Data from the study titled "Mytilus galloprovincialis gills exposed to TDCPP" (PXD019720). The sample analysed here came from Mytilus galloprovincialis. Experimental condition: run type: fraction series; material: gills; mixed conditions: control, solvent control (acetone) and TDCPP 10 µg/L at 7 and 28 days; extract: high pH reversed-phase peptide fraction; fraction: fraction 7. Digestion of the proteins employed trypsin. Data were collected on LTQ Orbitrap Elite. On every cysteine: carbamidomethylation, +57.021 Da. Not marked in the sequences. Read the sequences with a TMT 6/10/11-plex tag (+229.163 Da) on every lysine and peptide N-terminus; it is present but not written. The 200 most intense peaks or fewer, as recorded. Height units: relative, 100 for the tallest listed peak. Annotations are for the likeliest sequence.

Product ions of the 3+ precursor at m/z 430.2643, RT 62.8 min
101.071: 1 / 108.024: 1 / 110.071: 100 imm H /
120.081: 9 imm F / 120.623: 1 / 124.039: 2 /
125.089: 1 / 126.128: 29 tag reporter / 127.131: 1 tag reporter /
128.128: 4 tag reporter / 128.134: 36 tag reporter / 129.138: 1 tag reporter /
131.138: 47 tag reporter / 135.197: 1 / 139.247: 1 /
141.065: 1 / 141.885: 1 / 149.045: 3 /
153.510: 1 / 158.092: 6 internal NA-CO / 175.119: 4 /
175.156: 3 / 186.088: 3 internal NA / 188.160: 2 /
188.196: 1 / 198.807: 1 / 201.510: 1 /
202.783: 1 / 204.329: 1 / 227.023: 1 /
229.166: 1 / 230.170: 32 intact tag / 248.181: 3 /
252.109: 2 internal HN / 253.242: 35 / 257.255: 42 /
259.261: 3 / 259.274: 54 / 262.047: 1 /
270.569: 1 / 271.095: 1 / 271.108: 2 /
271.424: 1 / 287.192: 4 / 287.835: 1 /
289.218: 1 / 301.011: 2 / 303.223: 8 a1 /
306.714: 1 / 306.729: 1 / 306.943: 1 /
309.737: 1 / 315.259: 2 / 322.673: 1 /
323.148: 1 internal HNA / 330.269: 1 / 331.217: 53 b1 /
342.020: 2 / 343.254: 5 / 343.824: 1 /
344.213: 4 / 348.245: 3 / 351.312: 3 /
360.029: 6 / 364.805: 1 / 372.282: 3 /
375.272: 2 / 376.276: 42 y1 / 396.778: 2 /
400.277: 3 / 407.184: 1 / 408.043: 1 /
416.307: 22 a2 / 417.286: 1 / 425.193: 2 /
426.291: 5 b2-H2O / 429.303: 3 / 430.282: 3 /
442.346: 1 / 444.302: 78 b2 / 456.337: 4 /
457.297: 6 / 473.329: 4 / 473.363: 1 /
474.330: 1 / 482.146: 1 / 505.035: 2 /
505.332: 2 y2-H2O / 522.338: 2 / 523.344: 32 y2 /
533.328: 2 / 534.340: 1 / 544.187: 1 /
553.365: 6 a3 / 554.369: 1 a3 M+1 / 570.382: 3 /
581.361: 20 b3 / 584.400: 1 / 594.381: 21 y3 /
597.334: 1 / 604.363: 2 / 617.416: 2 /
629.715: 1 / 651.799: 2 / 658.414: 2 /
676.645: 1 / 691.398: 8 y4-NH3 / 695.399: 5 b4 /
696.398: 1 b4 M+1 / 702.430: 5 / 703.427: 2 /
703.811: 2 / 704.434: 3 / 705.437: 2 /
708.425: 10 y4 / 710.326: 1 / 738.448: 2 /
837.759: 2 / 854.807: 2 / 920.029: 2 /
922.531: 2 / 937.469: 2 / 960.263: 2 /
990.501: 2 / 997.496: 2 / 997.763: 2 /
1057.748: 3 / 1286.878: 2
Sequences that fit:
- TIHNAFK (secure, 99%)
Mods: only the fixed ones
Precursor error: +0.4 ppm
Share of listed intensity explained: 65%
Observed mass: 1287.771 Da
Residues the ladder does not order: none